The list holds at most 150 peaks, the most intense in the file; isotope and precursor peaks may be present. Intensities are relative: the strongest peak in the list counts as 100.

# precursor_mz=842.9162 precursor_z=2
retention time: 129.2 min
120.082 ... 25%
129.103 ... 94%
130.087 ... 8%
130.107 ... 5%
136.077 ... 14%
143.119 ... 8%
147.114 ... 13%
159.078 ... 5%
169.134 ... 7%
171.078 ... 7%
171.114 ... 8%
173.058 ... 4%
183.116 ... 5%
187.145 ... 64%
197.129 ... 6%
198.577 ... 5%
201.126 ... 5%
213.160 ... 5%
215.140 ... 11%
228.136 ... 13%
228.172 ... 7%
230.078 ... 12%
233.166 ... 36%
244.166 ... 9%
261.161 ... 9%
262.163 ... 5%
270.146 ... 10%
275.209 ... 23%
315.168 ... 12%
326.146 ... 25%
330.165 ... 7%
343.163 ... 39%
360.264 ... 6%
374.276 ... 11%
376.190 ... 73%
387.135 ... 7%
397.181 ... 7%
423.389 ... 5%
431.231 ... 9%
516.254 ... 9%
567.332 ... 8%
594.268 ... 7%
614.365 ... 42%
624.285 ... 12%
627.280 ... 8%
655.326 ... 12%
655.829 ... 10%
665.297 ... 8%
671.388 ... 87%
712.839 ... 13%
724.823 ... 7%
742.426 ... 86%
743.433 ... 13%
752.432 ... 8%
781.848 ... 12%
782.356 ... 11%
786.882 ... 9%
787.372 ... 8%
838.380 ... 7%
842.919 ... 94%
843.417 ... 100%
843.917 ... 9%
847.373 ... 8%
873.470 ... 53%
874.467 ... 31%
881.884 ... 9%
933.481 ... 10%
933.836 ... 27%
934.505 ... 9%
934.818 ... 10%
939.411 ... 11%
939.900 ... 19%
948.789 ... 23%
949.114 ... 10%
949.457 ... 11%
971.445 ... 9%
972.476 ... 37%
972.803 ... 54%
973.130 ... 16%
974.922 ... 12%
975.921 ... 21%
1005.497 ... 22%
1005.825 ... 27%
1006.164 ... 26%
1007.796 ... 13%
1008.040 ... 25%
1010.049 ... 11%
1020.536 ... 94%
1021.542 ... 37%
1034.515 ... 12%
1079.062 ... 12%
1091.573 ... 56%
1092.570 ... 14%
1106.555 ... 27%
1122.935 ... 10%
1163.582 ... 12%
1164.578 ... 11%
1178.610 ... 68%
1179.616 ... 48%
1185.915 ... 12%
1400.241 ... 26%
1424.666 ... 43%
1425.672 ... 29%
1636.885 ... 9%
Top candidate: LFDMSAFMAGPGNAKK - 99%
PTMs: none | Theoretical neutral mass: 1683.8113 Da | Mass error: +3.9 ppm | Precursor neutral mass: 1683.818 Da | Order not fixed by the main ion series: L1-F2, P11-A14
Ions assigned: 147.114 y1 +K, 275.209 y2 +K, 614.365 y6, 671.388 y7 +G, 742.426 y8 +A, 873.470 y9 +M, 1020.536 y10 +F, 1091.573 y11 +A, 1178.610 y12 +S, 655.326 y13^2+ +M, 1424.666 y14 +D, 712.839 y14^2+, 261.161 b2 +LF, 376.190 b3 +D, 594.268 b5 +MS, 665.297 b6 +A, 129.103 y1-H2O, 130.087 y1-NH3, 233.166 a2, 842.919 precursor^2+, 159.078 int(SA), 326.146 int(GPGN), 120.082 imm F, 130.107 y1-H2O iso1, 655.829 y13^2+ iso1, 743.433 y8 iso1, 843.417 precursor^2+ iso1, 843.917 precursor^2+ iso2, 874.467 y9 iso1, 1021.542 y10 iso1, 1092.570 y11 iso1, 1179.616 y12 iso1, 1425.672 y14 iso1

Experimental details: The analysed material came from Homo sapiens. Experimental condition: strain: MDA-MB-231 bone tropic 1833 subclone; material: conditioned medium (secretome); treatment: hypoxia (1% oxygen); time: 24 h; medium: serum-free DMEM; method: label-free. Digested with trypsin. Fragmentation method: HCD.